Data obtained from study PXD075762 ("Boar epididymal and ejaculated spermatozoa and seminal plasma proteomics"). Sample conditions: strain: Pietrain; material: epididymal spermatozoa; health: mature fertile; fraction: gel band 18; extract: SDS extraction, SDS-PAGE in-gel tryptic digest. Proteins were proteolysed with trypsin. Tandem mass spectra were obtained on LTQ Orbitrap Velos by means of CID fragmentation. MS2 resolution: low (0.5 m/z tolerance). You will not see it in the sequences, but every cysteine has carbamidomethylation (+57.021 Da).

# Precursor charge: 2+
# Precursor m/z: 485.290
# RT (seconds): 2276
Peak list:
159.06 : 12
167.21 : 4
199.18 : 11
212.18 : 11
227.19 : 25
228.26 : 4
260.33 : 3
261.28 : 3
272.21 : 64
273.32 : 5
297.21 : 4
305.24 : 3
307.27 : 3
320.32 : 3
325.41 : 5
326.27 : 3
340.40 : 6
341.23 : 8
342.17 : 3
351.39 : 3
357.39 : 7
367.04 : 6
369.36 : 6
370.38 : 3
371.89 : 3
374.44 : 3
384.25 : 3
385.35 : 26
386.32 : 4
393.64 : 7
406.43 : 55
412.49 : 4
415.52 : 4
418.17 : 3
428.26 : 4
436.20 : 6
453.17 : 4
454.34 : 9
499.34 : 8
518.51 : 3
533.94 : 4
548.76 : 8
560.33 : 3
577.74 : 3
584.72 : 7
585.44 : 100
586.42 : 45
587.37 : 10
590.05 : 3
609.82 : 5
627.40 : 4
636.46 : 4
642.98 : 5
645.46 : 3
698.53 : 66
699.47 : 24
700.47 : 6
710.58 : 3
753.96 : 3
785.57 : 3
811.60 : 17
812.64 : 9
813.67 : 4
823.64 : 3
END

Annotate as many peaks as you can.
260.33 is y2 +LK, 374.44 is y3 +N, 585.44 is y5 +NP, 698.53 is y6 +L, 811.60 is y7 +L, 406.43 is y7++, 159.06 is b2 +SA, 272.21 is b3 +L, 385.35 is b4 +L, 499.34 is b5 +N, 710.58 is b7 +PN, 823.64 is b8 +L, 454.34 is y4-NH3, 386.32 is b4 iso1, 586.42 is y5 iso1, 699.47 is y6 iso1, 812.64 is y7 iso1

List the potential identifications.
SALLNPNLK
Confidence in the match: near certain, 99%
Not ruled out: none found

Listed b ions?
b2, b3, b4, b5, b7 and b8.

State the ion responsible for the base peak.
The ion observed at m/z 585.44 is y5. It represents the last 5 residues (NPNLK), charge 1+.